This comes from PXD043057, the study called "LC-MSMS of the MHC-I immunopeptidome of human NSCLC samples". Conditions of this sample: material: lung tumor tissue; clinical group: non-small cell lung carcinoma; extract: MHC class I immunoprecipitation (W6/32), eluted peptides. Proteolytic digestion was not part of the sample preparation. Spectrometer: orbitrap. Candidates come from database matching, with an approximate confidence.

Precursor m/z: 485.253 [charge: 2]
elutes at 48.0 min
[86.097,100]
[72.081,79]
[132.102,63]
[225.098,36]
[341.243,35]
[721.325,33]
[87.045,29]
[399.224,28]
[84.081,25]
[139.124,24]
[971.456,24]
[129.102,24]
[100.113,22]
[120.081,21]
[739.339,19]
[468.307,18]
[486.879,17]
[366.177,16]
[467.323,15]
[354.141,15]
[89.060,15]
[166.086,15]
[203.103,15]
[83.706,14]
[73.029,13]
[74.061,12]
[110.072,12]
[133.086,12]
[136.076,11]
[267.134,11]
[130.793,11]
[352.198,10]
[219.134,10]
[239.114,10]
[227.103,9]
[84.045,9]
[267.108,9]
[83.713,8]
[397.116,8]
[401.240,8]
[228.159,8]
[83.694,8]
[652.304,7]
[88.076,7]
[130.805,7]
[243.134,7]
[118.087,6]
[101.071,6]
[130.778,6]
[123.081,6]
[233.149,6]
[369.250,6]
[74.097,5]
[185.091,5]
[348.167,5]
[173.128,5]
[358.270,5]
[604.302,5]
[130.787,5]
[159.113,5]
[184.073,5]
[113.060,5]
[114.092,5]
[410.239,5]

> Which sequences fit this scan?
THINGESVL - 98%

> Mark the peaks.
- 132.102: y1
- 239.114: b2
- 352.198: b3
- 652.304: b6
- 739.339: b7
- 114.092: y1-H2O
- 721.325: b7-H2O
- 74.061: a1
- 72.081: imm(V)
- 84.045: imm(E-H2O)
- 86.097: imm(L/I)
- 110.072: imm(H)

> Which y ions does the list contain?
y1.

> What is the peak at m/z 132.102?
That's y1 at m/z 132.102, in other words the last residue (L), charge 1+.

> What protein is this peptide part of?
Microtubule-associated serine/threonine-protein kinase 3 (MAST3, O60307), residues 1004 to 1012.

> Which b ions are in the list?
b2, b3, b6 and b7.